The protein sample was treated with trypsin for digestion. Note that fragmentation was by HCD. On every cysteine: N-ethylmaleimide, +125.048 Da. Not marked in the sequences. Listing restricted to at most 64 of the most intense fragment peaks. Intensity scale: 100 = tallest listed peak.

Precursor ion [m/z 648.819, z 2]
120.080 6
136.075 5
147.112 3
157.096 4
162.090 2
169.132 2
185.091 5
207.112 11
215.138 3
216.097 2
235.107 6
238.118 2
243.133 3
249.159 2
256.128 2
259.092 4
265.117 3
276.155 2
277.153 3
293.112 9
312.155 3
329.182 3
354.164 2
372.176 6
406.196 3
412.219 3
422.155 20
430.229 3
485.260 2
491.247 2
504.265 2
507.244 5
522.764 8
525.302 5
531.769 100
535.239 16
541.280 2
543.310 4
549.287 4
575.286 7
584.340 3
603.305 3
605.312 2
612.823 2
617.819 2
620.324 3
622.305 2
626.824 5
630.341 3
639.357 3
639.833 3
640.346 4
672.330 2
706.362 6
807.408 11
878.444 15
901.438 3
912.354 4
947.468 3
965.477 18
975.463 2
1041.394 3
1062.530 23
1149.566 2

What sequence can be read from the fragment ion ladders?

The precursor has m/z 648.819 and charge 2+, which gives a neutral mass of 1295.623 Da.

y series, C-terminal end first, starting from the mass of water plus a proton (19.018):
y1 147.112: +128.094 = K
y2 276.155: +129.043 = E
y4 504.265: +228.110 = a gap (could be D + L/I, or E + V, or M + P, in either order)
y5 605.312: +101.047 = T
y6 706.362: +101.050 = T
y7 807.408: +101.046 = T
y8 878.444: +71.036 = A
y9 965.477: +87.033 = S
y10 1062.530: +97.053 = P
y11 1149.566: +87.036 = S
Whole peptide (MH+) minus the last y ion: 147.06 = F

Putting the steps together: FSPSATTT{228.110}EK. This is not a full sequence.

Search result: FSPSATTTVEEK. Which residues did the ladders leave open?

The gap of 228.110 is VE, calculated 228.111.
Calculated mass 1295.625 Da; observed 1295.623 Da.

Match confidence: near certain
Peak identities: Imm-F 120.080; y1 147.112; int. SP-CO 157.096; int. SP 185.091; a2 207.112; b2 235.107; int. PSA-H2O 238.118; int. PSA 256.128; int. EE 259.092; y2 276.155; y4 504.265; y10-H2O 2+ 522.764; y10 2+ 531.769; y11 2+ 575.286; y5 605.312; y6 706.362; y7 807.408; y8 878.444; y9-H2O 947.468; y9 965.477; y10 1062.530; y11 1149.566